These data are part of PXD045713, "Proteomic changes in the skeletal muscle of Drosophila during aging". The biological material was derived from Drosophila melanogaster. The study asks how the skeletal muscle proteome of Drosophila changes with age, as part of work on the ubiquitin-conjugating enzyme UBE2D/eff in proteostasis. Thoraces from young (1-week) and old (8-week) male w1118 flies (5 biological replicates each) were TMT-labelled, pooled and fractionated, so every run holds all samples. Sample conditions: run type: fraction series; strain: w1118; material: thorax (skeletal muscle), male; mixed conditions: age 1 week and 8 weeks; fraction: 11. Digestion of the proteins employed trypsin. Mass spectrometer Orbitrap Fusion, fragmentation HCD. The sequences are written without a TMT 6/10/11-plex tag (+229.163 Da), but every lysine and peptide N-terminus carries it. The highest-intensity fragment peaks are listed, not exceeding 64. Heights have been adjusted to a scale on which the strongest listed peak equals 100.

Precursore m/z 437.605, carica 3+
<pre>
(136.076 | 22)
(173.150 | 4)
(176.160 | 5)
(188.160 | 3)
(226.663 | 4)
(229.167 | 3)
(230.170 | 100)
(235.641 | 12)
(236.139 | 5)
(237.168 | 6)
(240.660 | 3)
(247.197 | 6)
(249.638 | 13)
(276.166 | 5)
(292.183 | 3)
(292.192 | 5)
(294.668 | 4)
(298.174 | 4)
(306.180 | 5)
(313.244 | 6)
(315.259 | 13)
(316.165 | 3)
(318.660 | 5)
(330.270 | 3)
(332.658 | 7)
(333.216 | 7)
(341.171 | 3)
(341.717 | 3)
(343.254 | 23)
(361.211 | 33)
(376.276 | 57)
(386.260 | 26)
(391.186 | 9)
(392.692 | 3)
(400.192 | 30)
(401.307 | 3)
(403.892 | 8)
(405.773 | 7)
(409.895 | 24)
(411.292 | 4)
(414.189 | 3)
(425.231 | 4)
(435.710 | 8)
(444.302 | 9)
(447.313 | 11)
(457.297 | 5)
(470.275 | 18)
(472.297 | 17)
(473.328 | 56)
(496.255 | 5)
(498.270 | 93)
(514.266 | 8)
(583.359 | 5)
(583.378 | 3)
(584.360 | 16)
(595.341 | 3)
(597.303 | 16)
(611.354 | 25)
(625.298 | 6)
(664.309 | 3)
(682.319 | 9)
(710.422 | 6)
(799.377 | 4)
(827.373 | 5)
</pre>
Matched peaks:
ion	m/z
y1	376.276
y2	473.328
y2 2+	237.168
b1	361.211
b2	498.270
b2 2+	249.638
b3	611.354
b3 2+	306.180
b4	710.422
y3-H2O	583.378
y3-NH3	584.360
a1	333.216
a2	470.275
a3	583.359
cleaved tag	230.170
Candidate peptides:
#1 MHLVQPK (0.98)
Theoretical neutral mass: 1309.7946 Da
Matched intensity: 53%
Species: Drosophila melanogaster
Precursor neutral mass: 1309.793 Da